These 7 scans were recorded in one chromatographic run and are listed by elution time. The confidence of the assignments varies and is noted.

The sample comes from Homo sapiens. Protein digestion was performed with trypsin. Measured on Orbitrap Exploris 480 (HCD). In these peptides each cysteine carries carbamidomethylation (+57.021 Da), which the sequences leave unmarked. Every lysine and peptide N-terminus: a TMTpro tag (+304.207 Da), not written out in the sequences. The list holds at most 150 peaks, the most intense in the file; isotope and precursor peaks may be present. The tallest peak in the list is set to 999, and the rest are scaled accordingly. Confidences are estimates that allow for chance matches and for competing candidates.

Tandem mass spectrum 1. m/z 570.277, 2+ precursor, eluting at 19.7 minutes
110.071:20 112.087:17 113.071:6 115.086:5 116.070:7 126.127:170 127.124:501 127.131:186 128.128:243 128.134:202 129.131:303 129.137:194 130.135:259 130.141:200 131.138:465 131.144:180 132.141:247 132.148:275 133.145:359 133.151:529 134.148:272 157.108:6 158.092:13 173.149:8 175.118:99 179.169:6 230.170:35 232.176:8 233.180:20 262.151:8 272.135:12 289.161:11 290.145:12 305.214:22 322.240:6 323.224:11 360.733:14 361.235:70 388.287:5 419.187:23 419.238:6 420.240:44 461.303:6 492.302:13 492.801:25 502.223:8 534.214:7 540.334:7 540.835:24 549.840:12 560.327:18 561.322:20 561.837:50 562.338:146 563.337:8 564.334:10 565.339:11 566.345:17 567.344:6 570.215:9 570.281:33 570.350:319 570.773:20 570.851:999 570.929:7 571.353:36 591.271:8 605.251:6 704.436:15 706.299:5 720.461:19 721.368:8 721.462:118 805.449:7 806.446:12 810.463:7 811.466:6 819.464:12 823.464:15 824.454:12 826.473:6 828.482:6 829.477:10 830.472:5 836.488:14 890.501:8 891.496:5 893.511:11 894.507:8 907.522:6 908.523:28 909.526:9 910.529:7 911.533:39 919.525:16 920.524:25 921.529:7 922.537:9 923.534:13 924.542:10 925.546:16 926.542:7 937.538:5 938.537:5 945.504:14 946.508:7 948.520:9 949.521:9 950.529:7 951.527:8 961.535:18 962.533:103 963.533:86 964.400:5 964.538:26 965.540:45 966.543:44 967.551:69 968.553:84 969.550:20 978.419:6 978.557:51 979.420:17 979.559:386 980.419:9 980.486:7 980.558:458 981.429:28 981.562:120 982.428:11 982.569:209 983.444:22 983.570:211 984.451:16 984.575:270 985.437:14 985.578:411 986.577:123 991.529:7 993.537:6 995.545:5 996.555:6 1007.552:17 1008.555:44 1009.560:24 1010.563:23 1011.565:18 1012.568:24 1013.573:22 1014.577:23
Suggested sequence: TEADEDR - likely, 80%; else other - long shot, 20%
Fragment matches:
imm. R-NH3	112.087
reporter ion	126.127
reporter ion	127.124
reporter ion	127.131
reporter ion	128.128
reporter ion	128.134
reporter ion	129.131
reporter ion	129.137
reporter ion	130.135
reporter ion	130.141
reporter ion	131.138
reporter ion	131.144
reporter ion	132.141
reporter ion	132.148
reporter ion	133.145
reporter ion	133.151
reporter ion	134.148
y1-H2O	157.108
y1-NH3	158.092
y1	175.118
y2-H2O	272.135
y2	290.145
whole tag	305.214
y3	419.187
y4	534.214
prec 2+	570.281
y5	605.251
b4	721.368

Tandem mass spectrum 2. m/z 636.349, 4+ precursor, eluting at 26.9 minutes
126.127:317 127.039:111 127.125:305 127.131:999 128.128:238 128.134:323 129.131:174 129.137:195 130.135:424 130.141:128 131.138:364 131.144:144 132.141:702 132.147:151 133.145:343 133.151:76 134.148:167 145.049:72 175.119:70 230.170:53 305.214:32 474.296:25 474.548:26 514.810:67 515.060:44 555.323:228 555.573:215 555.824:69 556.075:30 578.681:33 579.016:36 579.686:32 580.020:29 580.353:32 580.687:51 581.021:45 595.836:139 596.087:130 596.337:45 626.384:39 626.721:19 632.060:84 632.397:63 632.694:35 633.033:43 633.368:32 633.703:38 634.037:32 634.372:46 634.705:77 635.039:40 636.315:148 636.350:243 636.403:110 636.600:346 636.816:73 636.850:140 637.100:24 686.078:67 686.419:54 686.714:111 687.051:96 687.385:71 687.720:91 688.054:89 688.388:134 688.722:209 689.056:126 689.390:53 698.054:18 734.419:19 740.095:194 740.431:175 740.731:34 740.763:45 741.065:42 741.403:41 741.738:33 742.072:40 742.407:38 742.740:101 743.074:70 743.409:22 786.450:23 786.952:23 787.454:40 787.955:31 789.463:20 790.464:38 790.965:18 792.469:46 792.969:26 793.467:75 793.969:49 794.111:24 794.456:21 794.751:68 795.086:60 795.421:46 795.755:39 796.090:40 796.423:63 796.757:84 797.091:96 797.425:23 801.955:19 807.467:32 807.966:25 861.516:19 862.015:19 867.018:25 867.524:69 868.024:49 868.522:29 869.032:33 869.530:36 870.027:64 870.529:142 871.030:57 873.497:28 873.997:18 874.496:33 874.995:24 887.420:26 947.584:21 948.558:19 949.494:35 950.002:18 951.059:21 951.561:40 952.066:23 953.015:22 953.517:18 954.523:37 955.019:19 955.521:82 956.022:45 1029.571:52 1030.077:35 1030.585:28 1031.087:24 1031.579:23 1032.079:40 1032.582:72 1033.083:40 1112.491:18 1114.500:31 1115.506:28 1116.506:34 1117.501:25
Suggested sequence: unassigned

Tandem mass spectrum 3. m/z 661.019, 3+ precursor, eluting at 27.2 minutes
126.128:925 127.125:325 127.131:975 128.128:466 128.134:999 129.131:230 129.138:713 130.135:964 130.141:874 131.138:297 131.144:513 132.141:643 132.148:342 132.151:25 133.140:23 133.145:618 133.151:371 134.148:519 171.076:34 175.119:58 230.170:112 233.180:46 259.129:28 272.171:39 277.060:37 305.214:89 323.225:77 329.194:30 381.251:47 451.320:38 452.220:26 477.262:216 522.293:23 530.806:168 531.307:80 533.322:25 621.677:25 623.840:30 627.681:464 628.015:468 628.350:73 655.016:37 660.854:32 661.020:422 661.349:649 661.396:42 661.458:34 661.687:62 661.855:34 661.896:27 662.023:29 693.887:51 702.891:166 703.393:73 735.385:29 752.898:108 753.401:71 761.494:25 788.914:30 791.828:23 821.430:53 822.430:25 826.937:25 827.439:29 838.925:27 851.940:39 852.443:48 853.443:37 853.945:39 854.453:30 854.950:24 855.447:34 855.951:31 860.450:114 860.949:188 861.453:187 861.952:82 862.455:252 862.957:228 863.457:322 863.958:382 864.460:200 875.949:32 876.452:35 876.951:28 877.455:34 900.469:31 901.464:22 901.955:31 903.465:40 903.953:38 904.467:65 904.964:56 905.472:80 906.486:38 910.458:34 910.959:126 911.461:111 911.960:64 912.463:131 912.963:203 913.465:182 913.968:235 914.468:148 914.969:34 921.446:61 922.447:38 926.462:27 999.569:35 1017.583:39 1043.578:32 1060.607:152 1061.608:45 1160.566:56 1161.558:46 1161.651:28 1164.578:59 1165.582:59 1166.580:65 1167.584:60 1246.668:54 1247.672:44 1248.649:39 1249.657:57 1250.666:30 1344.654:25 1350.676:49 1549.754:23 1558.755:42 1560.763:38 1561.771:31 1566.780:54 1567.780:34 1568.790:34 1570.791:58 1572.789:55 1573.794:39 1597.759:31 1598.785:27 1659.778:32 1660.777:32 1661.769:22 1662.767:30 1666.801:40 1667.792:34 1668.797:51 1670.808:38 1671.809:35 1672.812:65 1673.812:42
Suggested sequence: no peptide assigned

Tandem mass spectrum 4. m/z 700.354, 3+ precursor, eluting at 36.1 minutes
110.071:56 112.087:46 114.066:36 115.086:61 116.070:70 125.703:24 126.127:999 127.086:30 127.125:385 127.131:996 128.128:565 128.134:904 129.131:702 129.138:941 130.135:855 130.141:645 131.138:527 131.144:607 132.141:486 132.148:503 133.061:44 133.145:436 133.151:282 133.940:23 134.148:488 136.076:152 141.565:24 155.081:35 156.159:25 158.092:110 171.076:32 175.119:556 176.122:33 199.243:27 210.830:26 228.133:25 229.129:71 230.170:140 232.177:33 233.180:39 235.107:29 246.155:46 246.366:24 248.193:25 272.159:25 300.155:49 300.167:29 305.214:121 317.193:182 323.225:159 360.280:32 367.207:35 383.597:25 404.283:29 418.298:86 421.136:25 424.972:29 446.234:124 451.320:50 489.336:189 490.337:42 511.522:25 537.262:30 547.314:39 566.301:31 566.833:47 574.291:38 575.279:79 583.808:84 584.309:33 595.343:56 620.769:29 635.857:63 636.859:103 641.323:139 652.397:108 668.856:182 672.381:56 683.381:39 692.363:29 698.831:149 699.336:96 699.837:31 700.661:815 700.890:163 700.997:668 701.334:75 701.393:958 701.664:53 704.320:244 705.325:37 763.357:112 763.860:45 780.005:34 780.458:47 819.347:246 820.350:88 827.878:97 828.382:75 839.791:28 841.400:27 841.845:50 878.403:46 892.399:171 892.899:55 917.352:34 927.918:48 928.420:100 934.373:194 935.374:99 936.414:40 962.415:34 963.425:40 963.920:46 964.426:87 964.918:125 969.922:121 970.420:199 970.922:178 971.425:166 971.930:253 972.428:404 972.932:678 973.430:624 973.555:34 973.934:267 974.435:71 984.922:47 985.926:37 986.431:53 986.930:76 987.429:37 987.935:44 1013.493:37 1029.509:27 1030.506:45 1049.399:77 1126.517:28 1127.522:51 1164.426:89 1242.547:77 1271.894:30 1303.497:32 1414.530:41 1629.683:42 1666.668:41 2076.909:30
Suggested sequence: unknown

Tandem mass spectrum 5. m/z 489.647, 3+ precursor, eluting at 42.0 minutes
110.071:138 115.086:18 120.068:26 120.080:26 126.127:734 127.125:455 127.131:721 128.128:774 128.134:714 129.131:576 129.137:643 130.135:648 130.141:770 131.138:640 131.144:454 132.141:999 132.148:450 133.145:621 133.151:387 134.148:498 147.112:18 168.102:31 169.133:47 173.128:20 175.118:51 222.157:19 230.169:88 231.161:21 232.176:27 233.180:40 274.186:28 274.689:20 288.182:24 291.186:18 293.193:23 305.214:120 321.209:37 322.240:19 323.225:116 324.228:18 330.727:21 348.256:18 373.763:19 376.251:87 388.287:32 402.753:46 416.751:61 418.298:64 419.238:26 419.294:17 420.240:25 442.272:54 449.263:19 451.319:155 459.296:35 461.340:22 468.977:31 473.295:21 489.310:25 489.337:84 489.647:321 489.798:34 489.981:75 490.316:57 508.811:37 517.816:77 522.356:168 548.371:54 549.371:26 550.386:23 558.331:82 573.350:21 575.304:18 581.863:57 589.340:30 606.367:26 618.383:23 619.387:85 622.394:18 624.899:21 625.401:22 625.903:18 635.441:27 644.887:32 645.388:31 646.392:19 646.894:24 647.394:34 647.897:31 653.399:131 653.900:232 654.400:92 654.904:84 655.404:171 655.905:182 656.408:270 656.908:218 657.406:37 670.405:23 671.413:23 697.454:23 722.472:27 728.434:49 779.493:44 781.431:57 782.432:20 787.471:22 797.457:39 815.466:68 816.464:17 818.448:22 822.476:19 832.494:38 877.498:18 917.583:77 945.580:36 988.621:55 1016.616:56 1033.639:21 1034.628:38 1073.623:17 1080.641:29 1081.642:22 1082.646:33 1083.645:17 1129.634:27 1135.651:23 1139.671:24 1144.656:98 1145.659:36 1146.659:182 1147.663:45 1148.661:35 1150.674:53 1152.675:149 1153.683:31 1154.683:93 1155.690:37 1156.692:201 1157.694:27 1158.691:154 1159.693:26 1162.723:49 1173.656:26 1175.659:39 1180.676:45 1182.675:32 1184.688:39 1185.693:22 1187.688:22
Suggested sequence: RNLGSIAK - very likely, 95%
Fragment matches:
reporter ion	126.127
reporter ion	127.125
reporter ion	127.131
reporter ion	128.128
reporter ion	128.134
reporter ion	129.131
reporter ion	129.137
reporter ion	130.135
reporter ion	130.141
reporter ion	131.138
reporter ion	131.144
reporter ion	132.141
reporter ion	132.148
reporter ion	133.145
reporter ion	133.151
reporter ion	134.148
b1 2+	231.161
b2 2+	288.182
whole tag	305.214
b5 2+	416.751
y1	451.319
b6 2+	473.295
prec 3+	489.647
prec 3+ 13C	489.981
prec 3+ 13C2	490.316
b7 2+	508.811
y2	522.356
b2-NH3	558.331
y3	635.441
b3-NH3	671.413
y4	722.472
b4-NH3	728.434
y5	779.493
b5-NH3	815.466
b5-NH3 13C	816.464
b5	832.494
a6	917.583
b6	945.580
a7	988.621
b7	1016.616

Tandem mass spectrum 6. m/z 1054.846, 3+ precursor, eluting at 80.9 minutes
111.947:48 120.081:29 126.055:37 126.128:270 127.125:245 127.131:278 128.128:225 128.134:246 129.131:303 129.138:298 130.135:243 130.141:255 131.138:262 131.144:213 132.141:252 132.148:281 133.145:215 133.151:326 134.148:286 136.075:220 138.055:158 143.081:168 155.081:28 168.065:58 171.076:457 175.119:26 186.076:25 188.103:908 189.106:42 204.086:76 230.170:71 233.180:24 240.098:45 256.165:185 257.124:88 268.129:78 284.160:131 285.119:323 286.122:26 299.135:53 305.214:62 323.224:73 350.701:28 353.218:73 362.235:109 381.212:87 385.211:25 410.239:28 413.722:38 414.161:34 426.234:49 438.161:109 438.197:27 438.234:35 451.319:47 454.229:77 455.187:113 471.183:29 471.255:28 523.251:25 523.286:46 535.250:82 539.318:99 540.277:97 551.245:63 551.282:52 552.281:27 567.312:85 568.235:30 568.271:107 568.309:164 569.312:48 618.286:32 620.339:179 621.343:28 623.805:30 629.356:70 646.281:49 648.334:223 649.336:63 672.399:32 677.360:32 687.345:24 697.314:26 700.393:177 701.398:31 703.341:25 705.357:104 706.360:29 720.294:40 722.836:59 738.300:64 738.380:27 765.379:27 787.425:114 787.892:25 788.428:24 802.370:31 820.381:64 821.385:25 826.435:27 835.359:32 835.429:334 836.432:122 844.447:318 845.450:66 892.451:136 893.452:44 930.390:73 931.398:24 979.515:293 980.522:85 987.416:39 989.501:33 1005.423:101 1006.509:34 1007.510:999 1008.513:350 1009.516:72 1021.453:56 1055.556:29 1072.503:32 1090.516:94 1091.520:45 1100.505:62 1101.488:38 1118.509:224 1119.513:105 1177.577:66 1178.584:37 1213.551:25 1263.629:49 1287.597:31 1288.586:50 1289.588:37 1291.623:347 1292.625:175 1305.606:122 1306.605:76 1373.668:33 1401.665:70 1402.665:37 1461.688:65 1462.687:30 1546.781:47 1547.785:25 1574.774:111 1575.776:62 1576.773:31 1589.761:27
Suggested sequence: not identified

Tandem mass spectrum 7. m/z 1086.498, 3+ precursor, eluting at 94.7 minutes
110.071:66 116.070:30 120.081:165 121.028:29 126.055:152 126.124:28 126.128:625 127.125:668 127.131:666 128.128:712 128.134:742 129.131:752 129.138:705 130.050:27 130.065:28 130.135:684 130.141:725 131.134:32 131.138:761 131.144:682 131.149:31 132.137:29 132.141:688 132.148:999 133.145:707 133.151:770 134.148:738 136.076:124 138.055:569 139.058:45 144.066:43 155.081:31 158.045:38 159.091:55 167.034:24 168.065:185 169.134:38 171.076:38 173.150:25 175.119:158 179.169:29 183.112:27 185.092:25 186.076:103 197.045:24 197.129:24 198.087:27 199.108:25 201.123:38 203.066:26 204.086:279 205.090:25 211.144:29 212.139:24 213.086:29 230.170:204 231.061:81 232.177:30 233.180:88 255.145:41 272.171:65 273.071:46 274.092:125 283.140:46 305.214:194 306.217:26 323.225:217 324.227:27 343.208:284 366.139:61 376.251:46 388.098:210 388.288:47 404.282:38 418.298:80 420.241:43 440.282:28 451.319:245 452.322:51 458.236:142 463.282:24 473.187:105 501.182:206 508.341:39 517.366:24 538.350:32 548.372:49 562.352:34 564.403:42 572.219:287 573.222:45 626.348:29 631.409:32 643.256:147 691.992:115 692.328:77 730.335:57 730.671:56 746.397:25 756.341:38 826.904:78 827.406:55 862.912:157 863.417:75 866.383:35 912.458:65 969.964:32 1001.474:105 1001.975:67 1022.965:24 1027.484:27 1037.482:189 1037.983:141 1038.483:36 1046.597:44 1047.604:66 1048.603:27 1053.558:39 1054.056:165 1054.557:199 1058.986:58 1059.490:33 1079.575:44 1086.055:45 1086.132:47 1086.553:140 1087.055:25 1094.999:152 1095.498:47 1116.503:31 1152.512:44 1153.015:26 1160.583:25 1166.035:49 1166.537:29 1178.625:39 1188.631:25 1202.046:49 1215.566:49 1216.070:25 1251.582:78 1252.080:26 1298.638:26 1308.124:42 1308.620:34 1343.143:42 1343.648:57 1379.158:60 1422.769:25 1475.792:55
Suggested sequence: unassigned